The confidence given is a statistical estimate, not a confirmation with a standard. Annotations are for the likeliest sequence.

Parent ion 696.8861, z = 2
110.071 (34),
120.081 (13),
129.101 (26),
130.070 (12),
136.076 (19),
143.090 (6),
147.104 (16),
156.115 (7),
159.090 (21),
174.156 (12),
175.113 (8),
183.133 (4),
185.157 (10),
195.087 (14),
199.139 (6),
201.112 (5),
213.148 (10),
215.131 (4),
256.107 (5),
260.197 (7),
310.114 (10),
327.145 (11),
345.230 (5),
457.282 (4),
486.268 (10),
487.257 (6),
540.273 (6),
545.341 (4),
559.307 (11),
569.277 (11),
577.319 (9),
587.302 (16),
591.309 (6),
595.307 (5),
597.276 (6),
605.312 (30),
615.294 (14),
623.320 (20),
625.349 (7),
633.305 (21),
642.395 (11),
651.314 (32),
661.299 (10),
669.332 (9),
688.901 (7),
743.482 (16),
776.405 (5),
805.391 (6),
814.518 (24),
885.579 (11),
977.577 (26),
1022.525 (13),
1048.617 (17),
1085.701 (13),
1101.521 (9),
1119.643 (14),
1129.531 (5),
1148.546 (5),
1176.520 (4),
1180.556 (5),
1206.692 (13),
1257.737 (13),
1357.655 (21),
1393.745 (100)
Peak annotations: y7 (743.482), y8 (814.518), y9 (977.577), y10 (1048.617), y11 (1119.643), y12 (1206.692), b2-H2O (256.107), b3-H2O (327.145), Y immonium (136.076), W immonium (159.090)
Top hit: WSAAYATGLLLAR, probability 0.50; alternatively WSAAYATGLLIAR, probability 0.50
Neutral mass: 1391.758 Da

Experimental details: Proteolysis was carried out with trypsin.